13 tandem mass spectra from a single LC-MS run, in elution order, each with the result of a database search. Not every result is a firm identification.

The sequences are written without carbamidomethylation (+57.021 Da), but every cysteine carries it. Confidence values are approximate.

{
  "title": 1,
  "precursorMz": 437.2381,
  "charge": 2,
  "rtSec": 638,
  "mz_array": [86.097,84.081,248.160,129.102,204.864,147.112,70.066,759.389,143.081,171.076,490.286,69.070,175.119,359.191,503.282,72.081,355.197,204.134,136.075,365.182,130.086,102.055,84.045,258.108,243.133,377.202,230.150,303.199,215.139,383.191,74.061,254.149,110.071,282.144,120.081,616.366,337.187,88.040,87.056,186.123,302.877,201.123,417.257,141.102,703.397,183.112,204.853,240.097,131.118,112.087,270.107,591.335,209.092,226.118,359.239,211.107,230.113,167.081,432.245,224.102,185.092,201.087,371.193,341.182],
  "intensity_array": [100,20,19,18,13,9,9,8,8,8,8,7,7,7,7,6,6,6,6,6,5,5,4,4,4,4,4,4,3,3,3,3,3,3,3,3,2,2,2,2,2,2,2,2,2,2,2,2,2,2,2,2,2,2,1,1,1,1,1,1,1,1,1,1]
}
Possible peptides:
* (+26.02)-SGSIAEVGK, 80%
Matched peaks: y1 +K 147.112; y2 +G 204.134; y3 +V 303.199; y4 +E 432.245; y5 +A 503.282; y6 +I 616.366; y7 +S 703.397; b2 +(+26.02)-SG 171.076; b3 +S 258.108; b4 +I 371.193; y1-H2O 129.102; y1-NH3 130.086; y2-H2O 186.123; b3-H2O 240.097; a2 143.081; a3 230.113; int. SI-H2O 183.112; int. AE 201.087; int. SI 201.123; imm V 72.081; imm E-H2O 84.045; imm K-NH3 84.081; imm L/I 86.097; imm E 102.055

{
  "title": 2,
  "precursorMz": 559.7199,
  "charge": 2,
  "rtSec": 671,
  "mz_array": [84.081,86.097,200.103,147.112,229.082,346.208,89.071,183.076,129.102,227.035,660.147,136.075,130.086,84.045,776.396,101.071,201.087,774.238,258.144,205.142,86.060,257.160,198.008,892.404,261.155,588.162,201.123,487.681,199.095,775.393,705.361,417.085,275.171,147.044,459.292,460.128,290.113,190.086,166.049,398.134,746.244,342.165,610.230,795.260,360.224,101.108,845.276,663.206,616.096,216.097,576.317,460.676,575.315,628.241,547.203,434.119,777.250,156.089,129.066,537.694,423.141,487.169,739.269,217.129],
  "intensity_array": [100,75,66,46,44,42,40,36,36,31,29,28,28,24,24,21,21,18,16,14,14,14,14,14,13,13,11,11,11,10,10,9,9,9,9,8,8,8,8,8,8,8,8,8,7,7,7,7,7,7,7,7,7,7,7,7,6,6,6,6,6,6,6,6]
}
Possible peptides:
* AQYEDIAQK and an iron(III) ion in place of three protons (+52.911 Da), position not fixed by the fragments, 90%
Matched peaks: y1 +K 147.112; y2 +Q 275.171; y3 +A 346.208; y4 +I 459.292; b2 +AQ 200.103; b5 +YE(+52.91)D 660.147; y1-H2O 129.102; y1-NH3 130.086; y2-H2O 257.160; y2-NH3 258.144; b2-NH3 183.076; imm Q-NH3 84.045; imm K-NH3 84.081; imm L/I 86.097; imm Q 101.071; imm K 101.108; imm Y 136.075

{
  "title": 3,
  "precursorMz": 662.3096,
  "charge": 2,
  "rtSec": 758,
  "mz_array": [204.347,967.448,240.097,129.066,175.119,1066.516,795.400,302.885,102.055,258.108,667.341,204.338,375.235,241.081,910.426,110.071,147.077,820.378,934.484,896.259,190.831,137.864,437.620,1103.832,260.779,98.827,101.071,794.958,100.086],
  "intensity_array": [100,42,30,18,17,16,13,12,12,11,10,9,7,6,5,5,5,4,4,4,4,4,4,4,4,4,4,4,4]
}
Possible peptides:
* EQVGDQYQ(+0.98)TVR, 95%
Matched peaks: y1 +R 175.119; y3 +TV 375.235; y5 +YQ(+0.98) 667.341; y6 +Q 795.400; y7 +D 910.426; y8 +G 967.448; y9 +V 1066.516; b2 +EQ 258.108; b2-H2O 240.097; b2-NH3 241.081; a1 102.055; imm Q 101.071

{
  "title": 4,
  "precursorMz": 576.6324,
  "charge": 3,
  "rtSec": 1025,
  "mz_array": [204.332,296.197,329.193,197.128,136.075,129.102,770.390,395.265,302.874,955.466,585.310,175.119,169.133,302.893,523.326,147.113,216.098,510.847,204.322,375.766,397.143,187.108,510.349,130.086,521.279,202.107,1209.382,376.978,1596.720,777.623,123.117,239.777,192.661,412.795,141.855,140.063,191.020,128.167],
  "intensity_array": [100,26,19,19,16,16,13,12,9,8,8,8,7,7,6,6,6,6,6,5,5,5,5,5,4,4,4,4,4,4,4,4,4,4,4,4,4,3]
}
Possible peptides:
* (+26.02)-VAVVQYSGQGQQQPGR, 85%
Matched peaks: y1 +R 175.119; y3 +PG 329.193; y5 +QQ 585.310; y7 +GQ 770.390; y9 +GQ 955.466; b2 +(+26.02)-VA 197.128; b3 +V 296.197; b4 +V 395.265; b5 +Q 523.326; a2 169.133; imm Y 136.075

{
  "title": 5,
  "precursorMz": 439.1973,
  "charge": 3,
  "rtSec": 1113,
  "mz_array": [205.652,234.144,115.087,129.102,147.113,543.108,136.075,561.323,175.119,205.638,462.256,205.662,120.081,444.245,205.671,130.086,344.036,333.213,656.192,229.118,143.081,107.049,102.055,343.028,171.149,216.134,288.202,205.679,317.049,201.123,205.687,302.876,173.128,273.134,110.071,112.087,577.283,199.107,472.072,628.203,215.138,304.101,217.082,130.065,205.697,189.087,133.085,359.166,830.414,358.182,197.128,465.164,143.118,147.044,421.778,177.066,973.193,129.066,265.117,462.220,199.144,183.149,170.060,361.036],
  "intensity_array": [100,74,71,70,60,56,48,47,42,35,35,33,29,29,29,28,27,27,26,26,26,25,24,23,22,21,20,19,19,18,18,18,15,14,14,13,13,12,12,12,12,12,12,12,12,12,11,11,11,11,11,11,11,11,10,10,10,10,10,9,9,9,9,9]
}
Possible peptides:
* AAM(+15.99)EALVVEVSK + an iron(III) ion in place of three protons (+52.911 Da) (site open), 90%
Matched peaks: y1 +K 147.113; y2 +S 234.144; y3 +V 333.213; y4 +E 462.256; y5 +V 561.323; b2 +AA 143.081; b4 +M(+15.99)E(+52.91) 472.072; b5 +A 543.108; b6 +L 656.192; y1-H2O 129.102; y1-NH3 130.086; y2-H2O 216.134; y4-H2O 444.245; a2 115.087; imm E 102.055

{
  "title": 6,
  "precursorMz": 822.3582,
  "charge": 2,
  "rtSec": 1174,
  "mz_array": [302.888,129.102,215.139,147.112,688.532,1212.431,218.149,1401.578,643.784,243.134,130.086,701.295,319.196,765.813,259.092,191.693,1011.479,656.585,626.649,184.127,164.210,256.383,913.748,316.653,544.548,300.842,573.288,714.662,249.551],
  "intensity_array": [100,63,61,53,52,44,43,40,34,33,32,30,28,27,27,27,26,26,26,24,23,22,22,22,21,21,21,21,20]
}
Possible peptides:
* LEDEEEMNAELTAK plus a sodium ion in place of a proton (+21.982 Da), site not determined, 40%
Matched peaks: y1 +K 147.112; y2 +A 218.149; y3 +T 319.196; y12 1401.578; y12²⁺ 701.295; y13²⁺ +E 765.813; b2 +LE 243.134; b10 1212.431; y1-H2O 129.102; y1-NH3 130.086; a2 215.139

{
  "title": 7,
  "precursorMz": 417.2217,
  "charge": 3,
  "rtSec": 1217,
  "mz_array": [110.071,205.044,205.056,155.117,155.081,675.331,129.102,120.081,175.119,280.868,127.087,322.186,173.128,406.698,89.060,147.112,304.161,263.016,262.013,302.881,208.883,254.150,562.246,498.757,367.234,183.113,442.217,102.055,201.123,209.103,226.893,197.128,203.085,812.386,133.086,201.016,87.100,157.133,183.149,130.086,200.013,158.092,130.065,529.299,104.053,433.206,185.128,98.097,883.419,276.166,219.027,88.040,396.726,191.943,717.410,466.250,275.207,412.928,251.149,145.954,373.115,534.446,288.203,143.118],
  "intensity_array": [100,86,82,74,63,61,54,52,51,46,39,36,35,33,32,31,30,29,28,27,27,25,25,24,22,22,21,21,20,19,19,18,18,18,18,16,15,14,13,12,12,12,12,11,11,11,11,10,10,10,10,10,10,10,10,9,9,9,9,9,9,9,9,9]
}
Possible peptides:
* (+26.02)-AGVLAHLEEER, 85%
Matched peaks: y1 +R 175.119; y2 +E 304.161; y3 +E 433.206; y4 +E 562.246; y5 +L 675.331; y6 +H 812.386; y6²⁺ 406.698; y7 +A 883.419; y7²⁺ 442.217; y8²⁺ +L 498.757; b2 +(+26.02)-AG 155.081; b3 +V 254.150; b4 +L 367.234; y1-NH3 158.092; a2 127.087; int. LAH 322.186; imm E 102.055; imm H 110.071

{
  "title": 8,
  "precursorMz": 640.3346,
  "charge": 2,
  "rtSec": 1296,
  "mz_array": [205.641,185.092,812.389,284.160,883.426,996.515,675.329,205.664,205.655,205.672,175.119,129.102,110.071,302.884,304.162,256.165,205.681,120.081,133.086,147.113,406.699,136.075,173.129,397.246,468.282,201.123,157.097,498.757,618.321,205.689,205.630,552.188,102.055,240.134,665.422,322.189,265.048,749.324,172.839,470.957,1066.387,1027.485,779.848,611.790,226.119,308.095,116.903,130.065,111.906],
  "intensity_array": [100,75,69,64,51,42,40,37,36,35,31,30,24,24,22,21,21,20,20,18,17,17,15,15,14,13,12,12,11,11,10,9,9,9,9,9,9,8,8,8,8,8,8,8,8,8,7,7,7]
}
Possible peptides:
* (+26.02)-TGVLAHLEEER, 85%
Matched peaks: y1 +R 175.119; y2 +E 304.162; y5 +LEE 675.329; y6 +H 812.389; y6²⁺ 406.699; y7 +A 883.426; y8 +L 996.515; y8²⁺ 498.757; b2 +(+26.02)-TG 185.092; b3 +V 284.160; b4 +L 397.246; b5 +A 468.282; a2 157.097; a3 256.165; int. LAH 322.189; imm E 102.055; imm H 110.071

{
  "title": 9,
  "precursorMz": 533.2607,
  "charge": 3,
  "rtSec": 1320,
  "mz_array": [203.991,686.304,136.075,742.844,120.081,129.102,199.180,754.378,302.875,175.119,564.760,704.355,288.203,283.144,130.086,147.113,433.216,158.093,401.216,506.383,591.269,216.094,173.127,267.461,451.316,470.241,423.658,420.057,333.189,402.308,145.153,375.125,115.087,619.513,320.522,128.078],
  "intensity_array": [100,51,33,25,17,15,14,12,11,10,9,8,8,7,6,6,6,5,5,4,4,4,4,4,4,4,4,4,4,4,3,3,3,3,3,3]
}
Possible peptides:
* ILGADTSVDLEETGR, carrying a sodium ion in place of a proton (+21.982 Da) at an undetermined site, 90%
Matched peaks: y1 +R 175.119; y3 +TG 333.189; y5 +EE 591.269; y6 +L 704.355; y10²⁺ 564.760; y13²⁺ +GAD 686.304; y14²⁺ +L 742.844; y1-NH3 158.093; a2 199.180

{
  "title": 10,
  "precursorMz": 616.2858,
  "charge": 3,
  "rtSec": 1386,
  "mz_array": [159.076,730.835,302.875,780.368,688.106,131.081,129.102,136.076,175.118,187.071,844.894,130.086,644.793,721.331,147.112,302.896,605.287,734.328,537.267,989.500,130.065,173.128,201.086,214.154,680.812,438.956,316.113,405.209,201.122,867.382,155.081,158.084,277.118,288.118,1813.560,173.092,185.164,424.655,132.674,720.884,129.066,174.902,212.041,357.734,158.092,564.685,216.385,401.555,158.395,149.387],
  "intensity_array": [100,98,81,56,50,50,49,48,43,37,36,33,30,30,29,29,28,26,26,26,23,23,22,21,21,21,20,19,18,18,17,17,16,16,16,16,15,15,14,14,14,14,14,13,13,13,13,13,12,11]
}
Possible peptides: unknown

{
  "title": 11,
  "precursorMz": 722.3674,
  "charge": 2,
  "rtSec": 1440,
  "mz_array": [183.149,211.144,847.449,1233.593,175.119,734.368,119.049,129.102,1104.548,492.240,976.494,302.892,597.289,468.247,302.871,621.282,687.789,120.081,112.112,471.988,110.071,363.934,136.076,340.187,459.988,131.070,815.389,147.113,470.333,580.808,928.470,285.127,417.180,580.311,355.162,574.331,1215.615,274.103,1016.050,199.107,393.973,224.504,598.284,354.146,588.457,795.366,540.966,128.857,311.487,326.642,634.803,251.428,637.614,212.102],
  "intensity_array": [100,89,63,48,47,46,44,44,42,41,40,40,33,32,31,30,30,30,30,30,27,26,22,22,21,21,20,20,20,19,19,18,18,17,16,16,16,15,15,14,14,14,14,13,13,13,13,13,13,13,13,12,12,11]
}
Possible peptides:
* (+26.02)-LAEQELIETSER, 85%
Matched peaks: y1 +R 175.119; y4 +TSE 492.240; y5 +E 621.282; y6 +I 734.368; y7 +L 847.449; y8 +E 976.494; y9 +Q 1104.548; y10 +E 1233.593; b2 +(+26.02)-LA 211.144; b3 +E 340.187; b4 +Q 468.247; b5 +E 597.289; a1 112.112; a2 183.149

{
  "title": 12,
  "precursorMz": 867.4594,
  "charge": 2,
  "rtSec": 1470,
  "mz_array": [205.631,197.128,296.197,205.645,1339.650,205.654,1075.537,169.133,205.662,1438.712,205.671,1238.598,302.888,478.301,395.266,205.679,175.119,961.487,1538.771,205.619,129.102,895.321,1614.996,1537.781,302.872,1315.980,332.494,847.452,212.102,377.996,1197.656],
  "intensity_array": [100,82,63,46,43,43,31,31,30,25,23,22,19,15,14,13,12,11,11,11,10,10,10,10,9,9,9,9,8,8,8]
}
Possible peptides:
* (+26.02)-VAVVTYNNEVTTEIR, 85%
Matched peaks: y1 +R 175.119; y7 847.452; y8 +N 961.487; y9 +N 1075.537; y10 +Y 1238.598; y11 +T 1339.650; y12 +V 1438.712; y13 +V 1537.781; b2 +(+26.02)-VA 197.128; b3 +V 296.197; b4 +V 395.266; b5-H2O 478.301; a2 169.133

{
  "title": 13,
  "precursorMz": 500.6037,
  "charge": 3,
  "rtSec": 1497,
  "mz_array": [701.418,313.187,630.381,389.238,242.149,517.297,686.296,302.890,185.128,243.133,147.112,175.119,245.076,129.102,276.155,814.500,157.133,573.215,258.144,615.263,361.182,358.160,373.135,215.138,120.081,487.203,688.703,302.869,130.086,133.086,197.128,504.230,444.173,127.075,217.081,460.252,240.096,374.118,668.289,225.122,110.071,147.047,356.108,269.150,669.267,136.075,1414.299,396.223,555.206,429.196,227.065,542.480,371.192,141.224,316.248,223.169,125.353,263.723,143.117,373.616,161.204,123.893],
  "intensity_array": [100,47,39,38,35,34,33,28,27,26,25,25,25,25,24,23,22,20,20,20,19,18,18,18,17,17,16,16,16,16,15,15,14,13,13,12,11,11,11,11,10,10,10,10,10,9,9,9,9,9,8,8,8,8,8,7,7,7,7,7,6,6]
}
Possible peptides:
* IEDEQALALQLQ(+0.98)K, 99%
Matched peaks: y1 +K 147.112; y2 +Q(+0.98) 276.155; y3 +L 389.238; y4 +Q 517.297; y5 +L 630.381; y6 +A 701.418; y7 +L 814.500; b2 +IE 243.133; b3 +D 358.160; b4 +E 487.203; b5 +Q 615.263; b6 +A 686.296; y1-H2O 129.102; y1-NH3 130.086; y2-H2O 258.144; b2-H2O 225.122; b6-H2O 668.289; b6-NH3 669.267; a2 215.138; int. AL-CO 157.133; int. AL 185.128; int. ED-CO 217.081; int. ED-H2O 227.065; int. LQ 242.149; int. ED 245.076; int. QAL 313.187; int. EDE-H2O 356.108; int. QLQ(+0.98) 371.192; int. DEQ 373.135; int. EDE 374.118; int. DEQA 444.173

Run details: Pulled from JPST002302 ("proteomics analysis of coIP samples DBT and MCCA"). The sample is from Mus musculus. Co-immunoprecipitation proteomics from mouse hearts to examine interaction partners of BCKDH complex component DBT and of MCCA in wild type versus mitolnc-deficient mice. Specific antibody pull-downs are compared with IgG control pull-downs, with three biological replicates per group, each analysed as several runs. Sample conditions: treatment: IgG control pull-down. Peptides were generated by digestion with trypsin. Data were collected with HCD fragmentation on Q Exactive.